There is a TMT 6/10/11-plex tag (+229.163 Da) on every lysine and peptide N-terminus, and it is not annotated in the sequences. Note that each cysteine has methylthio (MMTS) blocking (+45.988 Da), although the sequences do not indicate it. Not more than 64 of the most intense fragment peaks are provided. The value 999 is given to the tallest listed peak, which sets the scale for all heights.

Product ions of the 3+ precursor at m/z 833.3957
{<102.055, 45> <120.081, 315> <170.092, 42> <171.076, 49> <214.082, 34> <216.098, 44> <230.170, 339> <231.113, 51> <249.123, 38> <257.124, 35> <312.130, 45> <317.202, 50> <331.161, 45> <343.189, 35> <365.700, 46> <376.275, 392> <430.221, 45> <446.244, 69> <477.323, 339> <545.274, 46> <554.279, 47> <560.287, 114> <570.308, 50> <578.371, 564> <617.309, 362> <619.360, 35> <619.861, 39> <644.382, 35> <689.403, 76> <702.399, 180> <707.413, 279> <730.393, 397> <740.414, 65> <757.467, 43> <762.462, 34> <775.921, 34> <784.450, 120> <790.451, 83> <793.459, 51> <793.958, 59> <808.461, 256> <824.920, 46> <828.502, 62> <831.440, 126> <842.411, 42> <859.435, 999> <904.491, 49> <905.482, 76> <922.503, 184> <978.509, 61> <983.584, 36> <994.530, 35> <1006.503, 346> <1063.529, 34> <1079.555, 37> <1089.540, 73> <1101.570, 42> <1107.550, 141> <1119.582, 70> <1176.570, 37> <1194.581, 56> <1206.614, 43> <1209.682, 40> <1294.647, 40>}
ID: SENGLEFTSSGS(ph)ANTETTK [65%]; SENGLEFTSS(ph)GSANTETTK [30%]
Taxon: Mus musculus
What each peak is (first sequence):
| m/z | ion |
|---|---|
| 376.28 | y1 |
| 477.32 | y2 |
| 578.37 | y3 |
| 707.41 | y4 |
| 808.46 | y5 |
| 922.50 | y6 |
| 317.20 | b1 |
| 446.24 | b2 |
| 560.29 | b3 |
| 617.31 | b4 |
| 730.39 | b5 |
| 859.44 | b6 |
| 1006.50 | b7 |
| 1107.55 | b8 |
| 1194.58 | b9 |
| 689.40 | y4-H2O |
| 790.45 | y5-H2O |
| 904.49 | y6-H2O |
| 905.48 | y6-NH3 |
| 1119.58 | y9-H3PO4 |
| 1206.61 | y10-H3PO4 |
| 842.41 | b6-NH3 |
| 1089.54 | b8-H2O |
| 1176.57 | b9-H2O |
| 702.40 | a5 |
| 831.44 | a6 |
| 978.51 | a7 |
| 1079.56 | a8 |
| 216.10 | internal NT |
| 231.11 | internal FT-H2O |
| 249.12 | internal FT |
| 102.06 | immonium E |
| 120.08 | immonium F |
| 230.17 | tag ion |

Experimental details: The sample analysed here came from Mus musculus. Conditions of this sample: strain: C57BL/6J; material: quadriceps muscle; extract: TiO2 phosphopeptide enrichment (acetyl-lysine flow-through); sex: male; mixed groups: young, aged, aged + Corylin, pooled reference. For digestion, trypsin was used. Data were collected on Orbitrap Fusion Lumos.